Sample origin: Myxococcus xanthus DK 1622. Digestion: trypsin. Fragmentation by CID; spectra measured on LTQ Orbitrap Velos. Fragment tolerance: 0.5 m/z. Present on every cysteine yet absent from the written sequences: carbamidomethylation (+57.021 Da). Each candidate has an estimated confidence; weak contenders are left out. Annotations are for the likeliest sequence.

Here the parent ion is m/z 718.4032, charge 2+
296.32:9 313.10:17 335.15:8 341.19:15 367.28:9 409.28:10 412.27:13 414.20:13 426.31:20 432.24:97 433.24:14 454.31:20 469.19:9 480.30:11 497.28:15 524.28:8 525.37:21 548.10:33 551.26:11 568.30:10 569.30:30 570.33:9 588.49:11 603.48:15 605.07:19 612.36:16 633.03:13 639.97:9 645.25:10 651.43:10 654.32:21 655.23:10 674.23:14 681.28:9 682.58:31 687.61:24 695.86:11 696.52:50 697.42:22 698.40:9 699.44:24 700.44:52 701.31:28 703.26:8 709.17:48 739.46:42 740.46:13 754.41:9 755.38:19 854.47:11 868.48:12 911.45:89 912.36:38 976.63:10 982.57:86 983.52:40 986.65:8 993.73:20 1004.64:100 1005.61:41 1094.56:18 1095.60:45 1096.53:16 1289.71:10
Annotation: 335.15 y3, 432.24 y4, 569.30 y5, 682.58 y6, 739.46 y7, 854.47 y8, 911.45 y9, 982.57 y10, 1095.60 y11, 605.07 y12++, 341.19 b4, 454.31 b5, 525.37 b6, 754.41 b9, 1004.64 b11, 1289.71 b14, 986.65 b11-H2O, 426.31 a5, 497.28 a6, 976.63 a11, 709.17 p-H2O++, 433.24 y4 iso1, 570.33 y5 iso1, 740.46 y7 iso1, 912.36 y9 iso1, 983.52 y10 iso1, 1005.61 b11 iso1, 1096.53 y11 iso1
Assignment: AGVLLAGDGLHPSTK
Match confidence: very strong, 99%
Modifications: none | Monoisotopic mass: 1434.7831 Da | Error: +6.1 ppm | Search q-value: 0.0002 | From protein: DGPF domain protein (MXAN_6510, Q1CY90) | Taxon: Myxococcus xanthus | Order not fixed by the main ion series: A1-V3, S13-T14